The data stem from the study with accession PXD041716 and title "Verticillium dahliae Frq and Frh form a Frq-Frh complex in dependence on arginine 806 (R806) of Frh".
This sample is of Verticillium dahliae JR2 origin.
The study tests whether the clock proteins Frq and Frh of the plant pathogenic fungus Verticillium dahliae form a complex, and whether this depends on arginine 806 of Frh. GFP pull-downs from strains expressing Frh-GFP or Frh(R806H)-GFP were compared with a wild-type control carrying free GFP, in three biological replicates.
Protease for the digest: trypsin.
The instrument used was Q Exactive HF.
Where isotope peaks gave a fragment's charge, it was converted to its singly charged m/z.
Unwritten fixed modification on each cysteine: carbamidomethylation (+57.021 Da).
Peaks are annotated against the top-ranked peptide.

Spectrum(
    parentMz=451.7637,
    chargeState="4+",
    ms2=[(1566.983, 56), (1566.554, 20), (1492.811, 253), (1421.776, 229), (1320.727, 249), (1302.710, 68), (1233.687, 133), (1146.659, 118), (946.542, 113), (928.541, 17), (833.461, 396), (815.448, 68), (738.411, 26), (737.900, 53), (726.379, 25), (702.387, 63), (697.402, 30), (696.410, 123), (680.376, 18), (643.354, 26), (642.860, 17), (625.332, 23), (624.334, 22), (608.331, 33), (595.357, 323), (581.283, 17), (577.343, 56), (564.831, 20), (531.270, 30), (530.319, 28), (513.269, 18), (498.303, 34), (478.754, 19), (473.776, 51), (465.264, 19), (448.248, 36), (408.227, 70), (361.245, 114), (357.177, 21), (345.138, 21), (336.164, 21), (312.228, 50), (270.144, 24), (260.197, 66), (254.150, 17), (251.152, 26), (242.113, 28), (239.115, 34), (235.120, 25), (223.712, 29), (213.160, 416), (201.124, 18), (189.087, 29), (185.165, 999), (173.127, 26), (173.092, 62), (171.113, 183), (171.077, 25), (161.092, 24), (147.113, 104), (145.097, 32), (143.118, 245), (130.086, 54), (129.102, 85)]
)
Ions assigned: y1 +K 147.113 | y2 +L 260.197 | y3 +T 361.245 | y4 +H 498.303 | y5 +P 595.357 | y6 +T 696.410 | y7 +H 833.461 | y8 +L 946.542 | y8++ 473.776 | y9++ +L 530.319 | y10 +S 1146.659 | y11 +S 1233.687 | y12 +S 1320.727 | y13 +T 1421.776 | y14 +A 1492.811 | b2 +VI 213.160 | b3 +V 312.228 | y1-H2O 129.102 | y1-NH3 130.086 | y5-H2O 577.343 | y7-H2O 815.448 | y7-H2O++ 408.227 | y8-H2O 928.541 | y8-NH3++ 465.264 | y10-H2O++ 564.831 | y12-H2O 1302.710 | y13-H2O++ 702.387 | y14-H2O++ 737.900 | a2 185.165 | int VA-CO 143.118 | int AT-CO 145.097 | int TS-CO 161.092 | int TS-H2O 171.077 | int VA 171.113 | int AT 173.092 | int SL-CO 173.127 | int TS 189.087 | int SL 201.124 | int PH 235.120 | int HT 239.115 | int LH 251.152 | int HTP 336.164
Candidate: VIVATSSSLLHTPHTLK (near certain)
Mods: none; Formula: C81H138N22O24; Monoisotopic mass: 1803.0254 Da; Mass error: +0.1 ppm; Share of listed intensity explained: 90%; Bonds covered: 15 of 16; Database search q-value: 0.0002; Organism: Verticillium dahliae; Precursor neutral mass: 1803.026 Da